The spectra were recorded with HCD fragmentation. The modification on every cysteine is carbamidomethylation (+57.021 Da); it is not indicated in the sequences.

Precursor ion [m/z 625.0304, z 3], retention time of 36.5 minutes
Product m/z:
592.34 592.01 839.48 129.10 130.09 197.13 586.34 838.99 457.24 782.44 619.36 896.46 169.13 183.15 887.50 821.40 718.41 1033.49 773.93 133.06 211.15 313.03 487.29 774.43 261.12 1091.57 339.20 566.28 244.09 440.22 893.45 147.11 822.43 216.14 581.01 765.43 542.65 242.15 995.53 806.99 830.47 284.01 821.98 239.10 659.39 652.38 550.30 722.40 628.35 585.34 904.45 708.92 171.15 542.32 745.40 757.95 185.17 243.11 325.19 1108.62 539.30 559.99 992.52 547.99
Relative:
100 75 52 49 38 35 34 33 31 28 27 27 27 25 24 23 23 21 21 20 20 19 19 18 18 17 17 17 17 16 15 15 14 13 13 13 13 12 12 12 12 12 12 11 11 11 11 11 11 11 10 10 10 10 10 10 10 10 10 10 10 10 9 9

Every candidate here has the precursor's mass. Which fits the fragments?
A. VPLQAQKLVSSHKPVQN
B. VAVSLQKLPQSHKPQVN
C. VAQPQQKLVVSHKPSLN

Answer: A

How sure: 99%
Ion assignments: y1 at 133.06, y2 at 261.12, y4 at 457.24, y5 at 585.34, y6 at 722.40, y8 at 896.46, y9 at 995.53, y10 at 1108.62, y13 2+ at 718.41, y14 2+ at 782.44, y15 2+ at 838.99, y16 2+ at 887.50, y16 3+ at 592.01, b2 at 197.13, b13 2+ at 708.92, b15 2+ at 806.99, y2-H2O at 243.11, y2-NH3 at 244.09, y15-NH3 2+ at 830.47, a2 at 169.13, precursor-NH3 3+ at 619.36, PVQ internal at 325.19, PLQ internal at 339.20, y16 3+ isotope at 592.34, y15 2+ isotope at 839.48